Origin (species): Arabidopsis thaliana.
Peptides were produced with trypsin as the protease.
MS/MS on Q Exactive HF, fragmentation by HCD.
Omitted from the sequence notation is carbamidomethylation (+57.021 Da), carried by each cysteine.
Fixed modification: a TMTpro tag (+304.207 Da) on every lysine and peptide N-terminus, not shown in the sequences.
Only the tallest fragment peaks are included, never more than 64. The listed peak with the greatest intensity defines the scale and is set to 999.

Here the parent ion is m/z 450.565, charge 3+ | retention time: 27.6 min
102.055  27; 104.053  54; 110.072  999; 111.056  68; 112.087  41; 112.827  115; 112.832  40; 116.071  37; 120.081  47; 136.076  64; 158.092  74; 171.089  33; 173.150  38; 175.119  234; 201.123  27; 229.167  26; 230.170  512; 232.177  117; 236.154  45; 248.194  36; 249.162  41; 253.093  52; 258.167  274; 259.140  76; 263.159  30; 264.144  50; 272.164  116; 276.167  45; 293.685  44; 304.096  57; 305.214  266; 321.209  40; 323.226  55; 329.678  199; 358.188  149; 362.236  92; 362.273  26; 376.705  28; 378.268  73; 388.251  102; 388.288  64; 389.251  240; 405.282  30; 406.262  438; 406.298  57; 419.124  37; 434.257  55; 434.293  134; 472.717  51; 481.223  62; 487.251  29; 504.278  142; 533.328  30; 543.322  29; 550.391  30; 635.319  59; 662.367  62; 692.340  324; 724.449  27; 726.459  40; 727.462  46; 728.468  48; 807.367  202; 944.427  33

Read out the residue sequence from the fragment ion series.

From precursor m/z 450.565 and charge 3+, the neutral mass comes to 1348.673 Da.

y series | from C-terminus | start H2O + H+ (19.018):
y1 175.119: +156.101 = R
y2 276.167: +101.048 = T
y3 389.251: +113.084 = L/I
y4 504.278: +115.027 = D
y5 635.319: +131.041 = M
y6 692.340: +57.021 = G
y7 807.367: +115.027 = D
y8 944.427: +137.060 = H
MH+ exceeds the last y ion by 405.25, corresponding to T with the terminal +304.21

b ions in order from the N-terminus, measured from a proton (1.007):
b1 406.262: +405.255 = T with the terminal +304.21
b2 543.322: +137.060 = H

THDGMDLTR is the matched peptide, and its calculated mass is 1348.673 Da. Caveat: nothing in these steps tells L from I.

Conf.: 99%
Peak assignments: 175.119 is y1; 276.167 is y2; 389.251 is y3; 504.278 is y4; 635.319 is y5; 692.340 is y6; 807.367 is y7; 944.427 is y8; 472.717 is y8++; 406.262 is b1; 543.322 is b2; 272.164 is b2++; 329.678 is b3++; 358.188 is b4++; 481.223 is b6++; 158.092 is y1-NH3; 259.140 is y2-NH3; 487.251 is y4-NH3; 263.159 is b2-H2O++; 378.268 is a1; 253.093 is internal HD; 304.096 is internal DGM; 419.124 is internal DGMD; 104.053 is imm. M; 110.072 is imm. H; 112.087 is imm. R-NH3; 305.214 is cleaved tag